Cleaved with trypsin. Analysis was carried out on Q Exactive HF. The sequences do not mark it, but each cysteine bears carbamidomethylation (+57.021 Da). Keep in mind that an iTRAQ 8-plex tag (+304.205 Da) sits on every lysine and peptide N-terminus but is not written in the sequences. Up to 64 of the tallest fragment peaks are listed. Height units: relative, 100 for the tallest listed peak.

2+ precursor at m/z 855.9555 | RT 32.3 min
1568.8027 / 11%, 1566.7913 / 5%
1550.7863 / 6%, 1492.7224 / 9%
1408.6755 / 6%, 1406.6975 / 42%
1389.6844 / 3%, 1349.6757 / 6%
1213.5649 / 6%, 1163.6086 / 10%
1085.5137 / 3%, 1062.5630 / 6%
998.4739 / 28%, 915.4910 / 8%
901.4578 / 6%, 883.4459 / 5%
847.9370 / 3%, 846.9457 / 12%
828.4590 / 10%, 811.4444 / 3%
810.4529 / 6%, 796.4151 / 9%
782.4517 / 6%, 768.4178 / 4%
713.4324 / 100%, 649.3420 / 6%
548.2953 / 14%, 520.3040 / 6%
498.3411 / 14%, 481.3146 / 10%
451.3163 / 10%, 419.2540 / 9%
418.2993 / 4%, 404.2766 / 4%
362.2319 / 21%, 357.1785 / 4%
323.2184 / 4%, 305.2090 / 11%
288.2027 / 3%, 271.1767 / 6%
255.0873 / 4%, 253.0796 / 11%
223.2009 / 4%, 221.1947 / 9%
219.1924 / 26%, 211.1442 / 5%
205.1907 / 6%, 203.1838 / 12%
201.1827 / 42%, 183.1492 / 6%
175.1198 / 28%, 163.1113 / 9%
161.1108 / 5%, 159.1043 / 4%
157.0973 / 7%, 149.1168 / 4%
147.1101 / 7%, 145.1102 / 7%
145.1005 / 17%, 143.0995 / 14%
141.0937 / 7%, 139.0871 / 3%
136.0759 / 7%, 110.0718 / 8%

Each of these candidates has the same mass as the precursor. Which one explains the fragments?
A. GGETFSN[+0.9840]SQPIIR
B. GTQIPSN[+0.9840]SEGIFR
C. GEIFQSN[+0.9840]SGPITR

A fits best.

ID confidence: very strong
What each peak is: 175.1198 is y1 | 183.1492 is internal PI-CO | 211.1442 is internal PI | 271.1767 is y2-NH3 | 288.2027 is y2 | 362.2319 is b1 | 419.2540 is b2 | 481.3146 is y4-NH3 | 498.3411 is y4 | 520.3040 is a3 | 548.2953 is b3 | 649.3420 is b4 | 713.4324 is y6 | 768.4178 is a5 | 796.4151 is b5 | 810.4529 is y7-H2O | 828.4590 is y7 | 846.9457 is prec-H2O++ | 883.4459 is b6 | 915.4910 is y8 | 998.4739 is b7 | 1062.5630 is y9 | 1085.5137 is b8 | 1163.6086 is y10 | 1213.5649 is b9 | 1349.6757 is y12